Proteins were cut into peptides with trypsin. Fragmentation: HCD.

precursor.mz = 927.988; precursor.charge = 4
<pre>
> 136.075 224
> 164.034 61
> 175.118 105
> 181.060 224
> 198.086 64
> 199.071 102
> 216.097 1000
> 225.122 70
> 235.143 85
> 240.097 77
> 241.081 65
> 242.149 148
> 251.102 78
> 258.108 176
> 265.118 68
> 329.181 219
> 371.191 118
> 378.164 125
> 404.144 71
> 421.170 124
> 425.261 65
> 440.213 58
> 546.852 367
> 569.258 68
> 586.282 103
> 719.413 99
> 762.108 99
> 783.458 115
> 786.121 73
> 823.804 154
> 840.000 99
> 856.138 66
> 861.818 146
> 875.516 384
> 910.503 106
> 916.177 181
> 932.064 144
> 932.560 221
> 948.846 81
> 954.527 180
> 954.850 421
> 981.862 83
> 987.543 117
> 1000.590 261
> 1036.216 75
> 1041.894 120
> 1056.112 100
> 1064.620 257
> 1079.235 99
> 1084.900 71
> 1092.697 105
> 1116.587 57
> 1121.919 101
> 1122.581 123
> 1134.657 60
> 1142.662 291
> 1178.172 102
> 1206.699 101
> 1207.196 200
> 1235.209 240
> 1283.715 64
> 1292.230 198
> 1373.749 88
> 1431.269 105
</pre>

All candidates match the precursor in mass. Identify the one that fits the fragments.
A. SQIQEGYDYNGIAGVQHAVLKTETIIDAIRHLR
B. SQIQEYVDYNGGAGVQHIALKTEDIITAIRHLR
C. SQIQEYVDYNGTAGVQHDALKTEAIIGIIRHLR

Option B: SQIQEYVDYNGGAGVQHIALKTEDIITAIRHLR. Matches (b and y ions) = 10 for A, 28 for B and 17 for C.

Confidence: 99%
Explained peaks: 136.075 is Imm-Y, 175.118 is y1, 198.086 is b2-18, 199.071 is b2-17, 216.097 is b2, 240.097 is int QE-18, 242.149 is int QI, 258.108 is int QE, 329.181 is b3, 371.191 is int IQE, 378.164 is int YVD, 421.170 is int QEY, 425.261 is y3, 440.213 is b4-17, 546.852 is y9^2, 569.258 is b5-17, 586.282 is b5, 719.413 is y12^2, 762.108 is y20^3, 783.458 is y13^2, 823.804 is y23^3, 840.000 is y14^2, 861.818 is y24^3, 875.516 is y15^2, 916.177 is y25^3, 932.064 is y16^2, 932.560 is y16^2 isotope, 987.543 is y27^3, 1000.590 is y17^2, 1041.894 is y28^3, 1056.112 is y18-17^2, 1064.620 is y18^2, 1084.900 is y29^3, 1092.697 is y9, 1142.662 is y20^2, 1178.172 is y21^2, 1206.699 is y22^2, 1207.196 is y22^2 isotope, 1235.209 is y23^2, 1283.715 is y24-17^2, 1292.230 is y24^2, 1373.749 is y25^2, 1431.269 is y26^2